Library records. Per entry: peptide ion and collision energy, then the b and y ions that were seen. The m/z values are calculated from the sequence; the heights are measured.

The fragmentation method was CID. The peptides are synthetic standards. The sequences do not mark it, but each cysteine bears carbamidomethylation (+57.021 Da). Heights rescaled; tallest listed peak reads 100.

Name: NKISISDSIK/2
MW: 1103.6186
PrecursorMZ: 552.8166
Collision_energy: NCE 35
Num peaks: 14
260.197 1 y2
347.229 11 y3
356.229 21 b3
443.261 7 b4
462.256 2 y4
495.795 20 y9^2+
643.377 1 b6
662.372 12 y6
749.404 100 y7
758.404 5 b7
845.436 1 b8
862.488 5 y8
958.520 4 b9
990.583 1 y9

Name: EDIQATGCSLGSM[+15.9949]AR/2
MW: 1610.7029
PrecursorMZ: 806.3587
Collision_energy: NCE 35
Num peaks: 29
245.077 2 b2
246.156 5 y2
358.161 6 b3
393.191 9 y3
480.223 19 y4
486.219 9 b4
528.234 3 y10^2+
537.245 74 y5
557.257 21 b5
563.753 3 y11^2+
627.782 30 y12^2+
650.329 22 y6
658.304 20 b6
684.324 23 y13^2+
715.326 7 b7
737.361 42 y7
875.356 11 b8
897.392 24 y8
954.413 100 y9
962.388 6 b9
1055.461 81 y10
1075.472 20 b10
1126.498 67 y11
1132.494 10 b11
1219.526 4 b12
1254.557 10 y12
1366.561 6 b13
1367.641 2 y13
1437.599 6 b14

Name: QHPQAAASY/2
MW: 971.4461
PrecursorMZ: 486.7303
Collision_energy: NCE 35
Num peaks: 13
182.081 55 y1
266.125 3 b2
269.113 87 y2
317.159 1 b6^2+
340.150 23 y3
352.677 7 b7^2+
396.193 39 b8^2+
411.187 6 y4
562.273 10 b5
633.310 41 b6
704.347 100 b7
707.336 8 y7
791.379 73 b8

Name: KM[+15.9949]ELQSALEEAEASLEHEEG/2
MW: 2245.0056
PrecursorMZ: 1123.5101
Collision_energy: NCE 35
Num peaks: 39
471.183 25 y4
518.264 8 b4
536.233 8 y10^2+
600.226 12 y5
600.754 4 y11^2+
646.323 8 b5
665.276 8 y12^2+
713.310 21 y6
723.843 8 b13^2+
733.355 12 b6
757.336 8 y14^2+
800.342 38 y7
804.392 25 b7
864.882 12 y16^2+
871.379 54 y8
888.422 8 b16^2+
917.476 83 b8
921.424 8 y17^2+
956.951 25 b17^2+
985.945 8 y18^2+
1000.422 29 y9
1021.473 54 b18^2+
1046.519 25 b9
1059.463 38 y19^2+
1071.459 42 y10
1085.994 100 b19^2+
1175.561 21 b10
1200.501 38 y11
1246.598 17 b11
1329.544 33 y12
1375.641 29 b12
1442.628 33 y13
1446.678 25 b13
1513.665 17 y14
1533.710 12 b14
1600.697 29 y15
1646.794 12 b15
1728.756 8 y16
1775.837 25 b16

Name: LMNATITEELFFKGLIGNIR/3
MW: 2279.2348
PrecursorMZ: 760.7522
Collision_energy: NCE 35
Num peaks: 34
245.132 3 b2
359.175 3 b3
402.246 2 y3
430.212 4 b4
435.780 2 y8^2+
459.267 4 y4
509.314 2 y9^2+
531.260 3 b5
572.352 6 y5
582.848 5 y10^2+
639.390 3 y11^2+
644.344 4 b6
685.436 7 y6
703.911 8 y12^2+
742.457 43 y7
745.391 10 b7
768.433 2 y13^2+
769.900 2 b13^2+
798.411 2 b14^2+
818.956 25 y14^2+
854.953 3 b15^2+
870.552 3 y8
874.434 2 b8
875.499 22 y15^2+
911.495 3 b16^2+
926.022 40 y16^2+
940.005 2 b17^2+
961.541 18 y17^2+
997.027 3 b18^2+
1003.477 4 b9
1017.620 4 y9
1018.562 100 y18^2+
1053.569 2 b19^2+
1084.083 5 y19^2+

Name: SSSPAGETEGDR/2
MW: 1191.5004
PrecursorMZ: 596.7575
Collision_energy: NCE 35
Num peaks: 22
175.071 2 b2
262.103 2 b3
290.146 1 y2
347.167 5 y3
353.654 1 y6^2+
359.156 2 b4
417.683 1 y8^2+
430.193 3 b5
466.209 100 y9^2+
476.210 7 y4
487.215 3 b6
509.725 72 y10^2+
553.241 9 y11^2+
577.258 18 y5
616.257 5 b7
706.300 3 y6
717.305 2 b8
763.322 15 y7
834.359 5 y8
846.348 6 b9
931.412 24 y9
1018.444 8 y10

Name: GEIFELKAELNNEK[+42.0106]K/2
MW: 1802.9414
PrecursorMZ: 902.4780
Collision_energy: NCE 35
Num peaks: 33
300.155 5 b3
317.218 14 y2
444.745 2 b8^2+
446.261 4 y3
447.224 4 b4
558.306 6 y9^2+
560.304 11 y4
576.266 12 b5
614.848 6 y10^2+
622.830 2 b11^2+
674.347 20 y5
679.851 3 b12^2+
689.350 19 b6
744.372 4 b13^2+
752.904 20 y12^2+
787.431 28 y6
809.446 35 y13^2+
817.445 7 b7
829.425 3 b14^2+
873.967 5 y14^2+
888.483 22 b8
916.473 28 y7
987.511 100 y8
1017.525 21 b9
1115.605 49 y9
1130.609 14 b10
1228.690 33 y10
1244.652 6 b11
1357.732 10 y11
1358.695 9 b12
1487.738 16 b13
1504.801 13 y12
1657.843 9 b14